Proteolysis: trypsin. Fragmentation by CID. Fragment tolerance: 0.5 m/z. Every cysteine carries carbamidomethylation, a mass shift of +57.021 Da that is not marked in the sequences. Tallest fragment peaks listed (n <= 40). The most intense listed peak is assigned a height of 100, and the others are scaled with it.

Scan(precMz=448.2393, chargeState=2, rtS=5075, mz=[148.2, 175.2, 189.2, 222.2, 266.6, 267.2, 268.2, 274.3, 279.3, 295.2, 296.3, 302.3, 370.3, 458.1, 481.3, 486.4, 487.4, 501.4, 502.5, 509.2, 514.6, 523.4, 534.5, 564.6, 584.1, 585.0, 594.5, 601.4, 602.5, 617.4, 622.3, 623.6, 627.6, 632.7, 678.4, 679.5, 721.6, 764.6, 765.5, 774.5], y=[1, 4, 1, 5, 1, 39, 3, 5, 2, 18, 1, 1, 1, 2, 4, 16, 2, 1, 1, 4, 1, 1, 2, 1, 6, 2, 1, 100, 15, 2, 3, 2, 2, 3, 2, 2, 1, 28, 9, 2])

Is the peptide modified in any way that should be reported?
No modification to report.

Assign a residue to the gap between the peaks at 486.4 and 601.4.
The gap is 115.0, which matches aspartate (D), residue mass 115.0.

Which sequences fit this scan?
MYDVLVR
Confidence: near certain

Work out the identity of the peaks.
y1: 175.2
a2: 267.2
y2: 274.3
b2: 295.2
a4: 481.3
y4: 486.4
y4 M+1: 487.4
b4: 509.2
y5: 601.4
y5 M+1: 602.5
b5: 622.3
y6: 764.6
y6 M+1: 765.5